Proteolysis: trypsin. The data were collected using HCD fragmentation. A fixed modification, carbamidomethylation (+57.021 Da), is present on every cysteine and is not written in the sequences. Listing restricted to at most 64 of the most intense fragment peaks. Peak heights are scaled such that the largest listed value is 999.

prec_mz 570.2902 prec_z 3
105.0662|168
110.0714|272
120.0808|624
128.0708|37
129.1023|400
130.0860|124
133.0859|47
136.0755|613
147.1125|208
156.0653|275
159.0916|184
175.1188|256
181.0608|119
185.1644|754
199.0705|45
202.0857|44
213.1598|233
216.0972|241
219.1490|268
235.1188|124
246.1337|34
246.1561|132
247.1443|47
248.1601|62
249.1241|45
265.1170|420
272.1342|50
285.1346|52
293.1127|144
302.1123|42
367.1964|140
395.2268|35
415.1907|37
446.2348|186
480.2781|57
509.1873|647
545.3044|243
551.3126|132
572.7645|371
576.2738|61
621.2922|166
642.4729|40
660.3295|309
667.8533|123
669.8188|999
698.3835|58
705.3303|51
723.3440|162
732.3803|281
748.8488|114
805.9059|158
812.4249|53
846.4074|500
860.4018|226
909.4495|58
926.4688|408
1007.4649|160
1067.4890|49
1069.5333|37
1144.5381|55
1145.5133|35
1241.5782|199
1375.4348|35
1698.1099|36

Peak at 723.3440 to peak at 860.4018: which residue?
The step is 137.0578; histidine (H) has residue mass 137.0589 and matches it.

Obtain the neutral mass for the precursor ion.
With 1.00728 as the proton mass, (m/z − 1.00728) × 3 = 1707.849 Da.

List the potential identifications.
* VLSAPPHFHFGQ[Deamidated]TNR (prob. 0.95)
* VLSAPPHFHFGQTN[Deamidated]R (prob. 0.05)

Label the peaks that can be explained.
imm(H) 110.0714
imm(F) 120.0808
y1 175.1188
a2 185.1644
b2 213.1598
int TN 216.0972
int PH 235.1188
y2-NH3 272.1342
int HF 285.1346
y9^2+ 572.7645
y5 576.2738
y10^2+ 621.2922
b12^2+ 660.3295
y11^2+ 669.8188
y12^2+ 705.3303
y6 723.3440
y13^2+ 748.8488
y7 860.4018
y8 1007.4649
y9 1144.5381
y10 1241.5782

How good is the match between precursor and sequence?
The error is +0.4 ppm relative to the theoretical m/z of 570.2900.